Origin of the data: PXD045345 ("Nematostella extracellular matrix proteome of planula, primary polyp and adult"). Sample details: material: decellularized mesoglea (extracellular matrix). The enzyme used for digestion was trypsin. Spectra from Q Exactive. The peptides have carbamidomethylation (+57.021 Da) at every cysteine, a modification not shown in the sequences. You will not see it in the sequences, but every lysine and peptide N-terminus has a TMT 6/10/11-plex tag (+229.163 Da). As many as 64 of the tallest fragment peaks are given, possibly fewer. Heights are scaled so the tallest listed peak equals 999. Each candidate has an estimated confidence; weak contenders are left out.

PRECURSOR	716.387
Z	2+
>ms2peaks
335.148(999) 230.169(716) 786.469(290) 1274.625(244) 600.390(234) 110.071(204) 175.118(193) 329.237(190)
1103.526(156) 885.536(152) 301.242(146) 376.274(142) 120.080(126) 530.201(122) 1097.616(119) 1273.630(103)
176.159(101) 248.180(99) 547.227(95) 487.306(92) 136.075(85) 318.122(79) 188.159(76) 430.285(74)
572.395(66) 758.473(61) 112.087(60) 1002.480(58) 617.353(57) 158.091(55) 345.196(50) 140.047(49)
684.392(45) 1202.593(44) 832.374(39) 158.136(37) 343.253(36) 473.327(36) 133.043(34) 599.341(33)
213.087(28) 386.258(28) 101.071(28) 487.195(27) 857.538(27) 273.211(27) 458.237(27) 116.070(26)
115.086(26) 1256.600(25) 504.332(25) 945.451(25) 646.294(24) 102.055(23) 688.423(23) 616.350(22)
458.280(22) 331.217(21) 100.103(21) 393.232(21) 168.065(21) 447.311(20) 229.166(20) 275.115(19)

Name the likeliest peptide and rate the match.
VTGLWVPDCR - confident

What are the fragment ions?
175.118 → y1
335.148 → y2
547.227 → y4
646.294 → y5
832.374 → y6
945.451 → y7
1002.480 → y8
1103.526 → y9
329.237 → b1
430.285 → b2
487.306 → b3
600.390 → b4
786.469 → b5
885.536 → b6
1097.616 → b8
158.091 → y1-17
318.122 → y2-17
530.201 → y4-17
301.242 → a1
572.395 → a4
758.473 → a5
857.538 → a6
213.087 → internal-PD
458.237 → internal-TGLW
112.087 → R-17 immonium
133.043 → C(cam) immonium
230.169 → whole tag

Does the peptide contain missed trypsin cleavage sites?
Count: 0.

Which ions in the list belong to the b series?
b1, b2, b3, b4, b5, b6 and b8.